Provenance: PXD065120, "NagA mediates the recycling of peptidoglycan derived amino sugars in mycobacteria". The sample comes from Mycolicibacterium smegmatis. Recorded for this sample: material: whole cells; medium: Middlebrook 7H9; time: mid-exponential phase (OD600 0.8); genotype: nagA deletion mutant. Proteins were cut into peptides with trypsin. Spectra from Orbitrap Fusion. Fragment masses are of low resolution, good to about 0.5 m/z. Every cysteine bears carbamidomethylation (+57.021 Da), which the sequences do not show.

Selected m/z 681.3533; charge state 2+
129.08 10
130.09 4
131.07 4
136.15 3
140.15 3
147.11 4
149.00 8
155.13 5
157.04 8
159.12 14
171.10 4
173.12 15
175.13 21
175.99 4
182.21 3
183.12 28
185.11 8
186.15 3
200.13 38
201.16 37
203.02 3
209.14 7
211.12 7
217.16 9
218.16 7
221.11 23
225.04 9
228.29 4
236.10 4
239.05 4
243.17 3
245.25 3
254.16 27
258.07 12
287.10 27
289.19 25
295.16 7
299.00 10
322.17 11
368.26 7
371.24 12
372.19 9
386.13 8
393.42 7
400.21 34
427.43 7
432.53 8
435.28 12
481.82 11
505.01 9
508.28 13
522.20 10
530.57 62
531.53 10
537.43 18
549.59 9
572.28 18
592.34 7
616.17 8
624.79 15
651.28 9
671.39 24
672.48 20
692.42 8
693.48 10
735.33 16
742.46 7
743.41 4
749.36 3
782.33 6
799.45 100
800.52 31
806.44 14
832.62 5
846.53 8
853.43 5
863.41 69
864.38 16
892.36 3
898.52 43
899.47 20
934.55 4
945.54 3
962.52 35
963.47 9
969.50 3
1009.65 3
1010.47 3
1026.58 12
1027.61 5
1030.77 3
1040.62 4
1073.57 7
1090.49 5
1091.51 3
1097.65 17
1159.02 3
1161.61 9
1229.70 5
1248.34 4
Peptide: LSAQVGAYHLM(ox)R (confidence 99%)
Calculated mass: 1360.6922 Da
Cleavages seen: 11 of 11
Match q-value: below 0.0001
Stretches of unproven order: none
Marked peaks:
m/z 136.15: Imm-Y
m/z 157.04: y1-18
m/z 173.12: a2
m/z 175.13: y1
m/z 183.12: b2-18
m/z 254.16: b3-18
m/z 322.17: y2
m/z 400.21: b4
m/z 435.28: y3
m/z 481.82: y8(2+)
m/z 572.28: y4
m/z 624.79: y11(2+)
m/z 735.33: y5
m/z 806.44: y6
m/z 863.41: y7
m/z 864.38: y7 isotope
m/z 945.54: y8-17
m/z 962.52: y8
m/z 963.47: y8 isotope
m/z 1040.62: b10
m/z 1073.57: y9-17
m/z 1090.49: y9
m/z 1091.51: y9 isotope
m/z 1161.61: y10